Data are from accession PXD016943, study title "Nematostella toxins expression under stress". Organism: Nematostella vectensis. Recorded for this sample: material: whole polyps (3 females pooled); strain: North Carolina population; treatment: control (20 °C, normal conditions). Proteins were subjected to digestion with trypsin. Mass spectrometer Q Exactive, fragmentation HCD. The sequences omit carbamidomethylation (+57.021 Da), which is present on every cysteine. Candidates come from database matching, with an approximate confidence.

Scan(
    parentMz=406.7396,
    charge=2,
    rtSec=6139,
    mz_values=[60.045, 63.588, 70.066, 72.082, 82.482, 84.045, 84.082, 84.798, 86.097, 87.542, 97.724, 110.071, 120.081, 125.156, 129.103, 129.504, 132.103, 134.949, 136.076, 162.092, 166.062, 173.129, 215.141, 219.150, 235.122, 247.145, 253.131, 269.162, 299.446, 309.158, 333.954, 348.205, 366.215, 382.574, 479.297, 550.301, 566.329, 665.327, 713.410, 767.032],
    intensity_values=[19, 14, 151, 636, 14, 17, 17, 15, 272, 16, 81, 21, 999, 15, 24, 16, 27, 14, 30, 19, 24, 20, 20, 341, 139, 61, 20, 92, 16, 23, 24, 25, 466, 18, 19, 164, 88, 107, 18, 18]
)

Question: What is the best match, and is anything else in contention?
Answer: {"VFSLPHL": "confident, 99%"}

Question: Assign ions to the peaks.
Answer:
132.103,y(1)
269.162,y(2)
366.215,y(3)
479.297,y(4)
566.329,y(5)
247.145,b(2)
348.205,y(3)-H2O
219.150,a(2)
235.122,internal PH
60.045,Imm-S
70.066,Imm-P
72.082,Imm-V
86.097,Imm-L/I
110.071,Imm-H
120.081,Imm-F

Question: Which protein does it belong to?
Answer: Lethal giant larvae homologue 2 domain-containing protein (NEMVEDRAFT_v1g85009, A7RKR7), residues 812 to 818.

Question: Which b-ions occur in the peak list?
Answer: b2.